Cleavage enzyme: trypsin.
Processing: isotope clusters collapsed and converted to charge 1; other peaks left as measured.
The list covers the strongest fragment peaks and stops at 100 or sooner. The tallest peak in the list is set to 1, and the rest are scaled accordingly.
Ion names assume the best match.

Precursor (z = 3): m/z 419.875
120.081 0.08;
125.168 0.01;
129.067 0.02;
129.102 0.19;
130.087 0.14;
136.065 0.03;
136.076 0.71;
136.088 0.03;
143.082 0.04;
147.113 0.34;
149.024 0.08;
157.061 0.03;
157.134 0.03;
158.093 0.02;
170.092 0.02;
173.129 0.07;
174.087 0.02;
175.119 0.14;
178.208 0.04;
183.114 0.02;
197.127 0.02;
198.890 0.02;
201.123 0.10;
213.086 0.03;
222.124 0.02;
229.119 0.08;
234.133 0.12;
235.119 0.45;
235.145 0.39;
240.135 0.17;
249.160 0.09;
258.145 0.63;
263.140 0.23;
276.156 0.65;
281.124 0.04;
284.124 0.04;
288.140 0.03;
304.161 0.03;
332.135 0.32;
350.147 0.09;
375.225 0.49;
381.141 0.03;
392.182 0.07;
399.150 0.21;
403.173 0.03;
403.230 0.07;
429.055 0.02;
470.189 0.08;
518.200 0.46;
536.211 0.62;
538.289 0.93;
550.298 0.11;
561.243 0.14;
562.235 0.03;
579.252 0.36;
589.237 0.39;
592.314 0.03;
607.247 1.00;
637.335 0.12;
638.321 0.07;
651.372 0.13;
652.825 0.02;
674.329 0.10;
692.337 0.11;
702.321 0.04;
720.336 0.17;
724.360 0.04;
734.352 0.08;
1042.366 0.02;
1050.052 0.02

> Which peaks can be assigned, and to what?
  147.11 y1+
  276.16 y2+
  375.23 y3+
  538.29 y4+
  651.37 y5+
  235.12 b2+
  350.15 b3+
  536.21 b5+
  607.25 b6+
  720.34 b7+
  129.10 y1-H2O+
  130.09 y1-NH3+
  258.15 y2-H2O+
  332.14 b3-H2O+
  403.17 b4-H2O+
  518.20 b5-H2O+
  589.24 b6-H2O+
  702.32 b7-H2O+
  579.25 a6+
  692.34 a7+
  201.12 VE-CO internal
  213.09 PD internal
  229.12 VE internal
  235.15 YV-CO internal
  263.14 YV internal
  284.12 PDA internal
  392.18 YVE internal
  399.15 PDAD internal
  470.19 PDADA internal
  136.08 imm. Y

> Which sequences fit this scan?
HPDADALYVEK - 0.99

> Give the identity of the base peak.
The ion b6+ accounts for m/z 607.247: the first 6 residues (HPDADA), charge 1+.

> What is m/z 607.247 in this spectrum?
m/z 607.247 corresponds to b6+, i.e. the first 6 residues (HPDADA), charge 1+.

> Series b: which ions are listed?
b2, b3, b5, b6 and b7.

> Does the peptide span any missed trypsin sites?
Missed sites: 0.